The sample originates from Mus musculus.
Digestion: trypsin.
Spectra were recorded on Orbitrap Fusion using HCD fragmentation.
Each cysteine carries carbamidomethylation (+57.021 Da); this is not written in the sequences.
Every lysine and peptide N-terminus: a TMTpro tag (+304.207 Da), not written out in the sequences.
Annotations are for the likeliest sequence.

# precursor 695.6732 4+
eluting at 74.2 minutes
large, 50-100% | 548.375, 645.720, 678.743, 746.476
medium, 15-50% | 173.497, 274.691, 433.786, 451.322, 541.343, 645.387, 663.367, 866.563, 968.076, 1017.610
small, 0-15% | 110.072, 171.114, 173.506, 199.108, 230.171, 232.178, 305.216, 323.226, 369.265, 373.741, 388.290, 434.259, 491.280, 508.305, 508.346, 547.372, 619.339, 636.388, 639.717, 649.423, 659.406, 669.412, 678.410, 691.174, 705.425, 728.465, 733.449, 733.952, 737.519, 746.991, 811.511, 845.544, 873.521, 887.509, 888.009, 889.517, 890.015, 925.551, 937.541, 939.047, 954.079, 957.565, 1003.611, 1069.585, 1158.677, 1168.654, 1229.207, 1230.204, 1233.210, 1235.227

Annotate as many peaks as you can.
y1 +K (451.322) | y2 +P (548.375) | y2^2 (274.691) | y3 +T (649.423) | y4 +P (746.476) | y4^2 (373.741) | y5 +V (845.544) | y8 +PSE (1158.677) | y12^2 (957.565) | b1 +K (737.519) | b1^2 (369.265) | b2 +Q(+0.98) (866.563) | b2^2 (433.786) | b5^2 +PPK (746.991) | b6^2 +E (811.511) | b6^3 (541.343) | b9^2 +PSE (968.076) | b9^3 (645.720) | b10^2 +V (1017.610) | b10^3 (678.743) | y4-18 (728.465) | parent-18^4 (691.174) | int(PT-28) (171.114) | int(PT) (199.108) | int(PKE) (659.406) | intact tag (305.216)

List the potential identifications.
KQ(+0.98)PPKEPSEVPTPK (near certain, 99%)